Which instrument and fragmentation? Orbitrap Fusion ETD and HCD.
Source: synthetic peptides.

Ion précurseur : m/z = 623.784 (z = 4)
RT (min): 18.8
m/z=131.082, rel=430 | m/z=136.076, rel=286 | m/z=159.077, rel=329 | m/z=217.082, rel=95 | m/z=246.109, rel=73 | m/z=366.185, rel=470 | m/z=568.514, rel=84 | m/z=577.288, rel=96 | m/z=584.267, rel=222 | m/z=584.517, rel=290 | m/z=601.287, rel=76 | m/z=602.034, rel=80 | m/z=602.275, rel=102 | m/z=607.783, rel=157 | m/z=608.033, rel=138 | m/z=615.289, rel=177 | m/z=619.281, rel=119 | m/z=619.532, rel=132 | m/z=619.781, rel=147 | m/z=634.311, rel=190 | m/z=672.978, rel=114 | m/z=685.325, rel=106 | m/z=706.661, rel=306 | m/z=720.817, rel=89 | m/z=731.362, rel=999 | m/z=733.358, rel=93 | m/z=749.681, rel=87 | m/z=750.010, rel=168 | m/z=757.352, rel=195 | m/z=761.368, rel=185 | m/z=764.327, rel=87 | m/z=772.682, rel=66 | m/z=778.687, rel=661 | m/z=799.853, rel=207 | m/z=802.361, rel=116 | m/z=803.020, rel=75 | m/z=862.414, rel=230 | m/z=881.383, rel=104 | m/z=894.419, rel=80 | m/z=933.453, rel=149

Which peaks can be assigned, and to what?
577.288 -> y4 | 634.311 -> y5 +G | 731.362 -> y6 +P | 366.185 -> y6^2+ | 894.419 -> y7 +Y | 672.978 -> y16^3+ | 706.661 -> y17^3+ +T | 749.681 -> y18^3+ +E | 778.687 -> y19^3+ +S | 584.267 -> y19^4+ | 802.361 -> y20^3+ +A | 602.034 -> y20^4+ | 159.077 -> b2 +SA | 246.109 -> b3 +S | 764.327 -> b13^2+ | 799.853 -> b14^2+ +A | 881.383 -> b15^2+ +Y | 131.082 -> a2 | 607.783 -> parent-64^4+ | 619.281 -> parent-18^4+ | 619.532 -> parent-17^4+ | 217.082 -> int(SE) | 136.076 -> imm Y | 584.517 -> y19^4+ iso1 | 602.275 -> y20^4+ iso1 | 608.033 -> parent-64^4+ iso1 | 619.781 -> parent-17^4+ iso1 | 750.010 -> y18^3+ iso1

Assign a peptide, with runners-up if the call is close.
SASETSEKRPFM[+15.9949]C[+57.0215]AYPGC[+57.0215]NKR (99%)